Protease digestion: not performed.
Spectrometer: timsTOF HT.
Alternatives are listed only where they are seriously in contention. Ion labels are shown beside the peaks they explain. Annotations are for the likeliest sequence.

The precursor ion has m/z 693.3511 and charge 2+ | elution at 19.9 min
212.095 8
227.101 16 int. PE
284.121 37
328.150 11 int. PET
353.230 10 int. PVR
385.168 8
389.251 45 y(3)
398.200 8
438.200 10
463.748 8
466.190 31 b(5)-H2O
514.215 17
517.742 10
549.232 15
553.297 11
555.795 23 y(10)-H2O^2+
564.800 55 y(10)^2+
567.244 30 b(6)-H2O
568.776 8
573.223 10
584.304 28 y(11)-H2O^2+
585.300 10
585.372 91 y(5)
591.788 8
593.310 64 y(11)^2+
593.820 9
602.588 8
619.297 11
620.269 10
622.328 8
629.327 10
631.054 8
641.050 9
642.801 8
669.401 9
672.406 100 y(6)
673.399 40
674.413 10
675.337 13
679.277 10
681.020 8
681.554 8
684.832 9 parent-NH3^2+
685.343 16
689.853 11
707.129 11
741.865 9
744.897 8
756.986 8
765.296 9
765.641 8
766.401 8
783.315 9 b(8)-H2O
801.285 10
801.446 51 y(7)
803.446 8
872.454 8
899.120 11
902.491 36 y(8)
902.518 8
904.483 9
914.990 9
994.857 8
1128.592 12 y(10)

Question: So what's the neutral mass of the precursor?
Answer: 1384.688 Da, from (m/z − 1.00728) × 2.

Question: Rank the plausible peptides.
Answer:
1) EAGPETESPVRTL | 99%

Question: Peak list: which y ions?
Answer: y3, y5, y6, y7, y8, y10 and y11.

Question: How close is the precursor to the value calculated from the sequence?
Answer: Compared with the calculated m/z (693.3490), the error amounts to +3.0 ppm.

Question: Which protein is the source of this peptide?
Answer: Peptidyl-prolyl cis-trans isomerase FKBP11 (Fkbp11, Q9D1M7), residues 26 to 38.

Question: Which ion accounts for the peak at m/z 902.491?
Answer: The peak at m/z 902.491 belongs to y(8), i.e. the last 8 residues (TESPVRTL), charge 1+.